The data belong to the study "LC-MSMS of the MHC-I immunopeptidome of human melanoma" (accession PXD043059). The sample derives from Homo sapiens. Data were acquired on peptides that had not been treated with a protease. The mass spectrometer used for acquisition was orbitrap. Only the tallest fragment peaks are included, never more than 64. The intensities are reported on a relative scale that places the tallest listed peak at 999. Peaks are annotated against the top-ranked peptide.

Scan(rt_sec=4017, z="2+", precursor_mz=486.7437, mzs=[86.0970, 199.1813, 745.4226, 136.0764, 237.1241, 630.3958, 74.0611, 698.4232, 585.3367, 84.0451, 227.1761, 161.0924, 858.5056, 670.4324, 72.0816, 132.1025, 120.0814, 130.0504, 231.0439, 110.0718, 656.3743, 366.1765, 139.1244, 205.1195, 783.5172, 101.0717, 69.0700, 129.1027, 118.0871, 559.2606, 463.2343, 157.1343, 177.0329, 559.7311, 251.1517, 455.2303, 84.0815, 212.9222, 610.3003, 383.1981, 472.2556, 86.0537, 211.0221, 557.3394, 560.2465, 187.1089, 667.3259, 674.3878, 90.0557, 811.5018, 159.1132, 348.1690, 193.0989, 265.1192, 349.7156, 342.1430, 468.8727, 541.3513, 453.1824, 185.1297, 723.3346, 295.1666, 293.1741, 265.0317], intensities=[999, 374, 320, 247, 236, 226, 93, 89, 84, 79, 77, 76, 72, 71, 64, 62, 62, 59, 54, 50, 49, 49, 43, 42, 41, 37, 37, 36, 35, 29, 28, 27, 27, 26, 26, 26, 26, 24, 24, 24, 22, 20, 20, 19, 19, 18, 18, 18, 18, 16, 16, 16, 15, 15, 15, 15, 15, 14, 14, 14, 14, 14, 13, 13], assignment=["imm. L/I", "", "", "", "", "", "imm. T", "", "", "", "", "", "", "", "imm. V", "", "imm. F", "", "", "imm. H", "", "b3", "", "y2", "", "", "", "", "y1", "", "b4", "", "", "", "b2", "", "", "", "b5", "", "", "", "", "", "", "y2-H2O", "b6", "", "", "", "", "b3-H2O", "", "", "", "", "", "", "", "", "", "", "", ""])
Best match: HLDPFGTSV (confident)
Formula: C44H65N11O14; Precursor mass error: +1.6 ppm; Share of listed intensity explained: 34%; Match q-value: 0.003; Source protein: tRNA (guanine(27)-N(2))-dimethyltransferase (TRMT1L, Q7Z2T5); Location: 371-379; Residues whose order the peaks leave open: H1-L2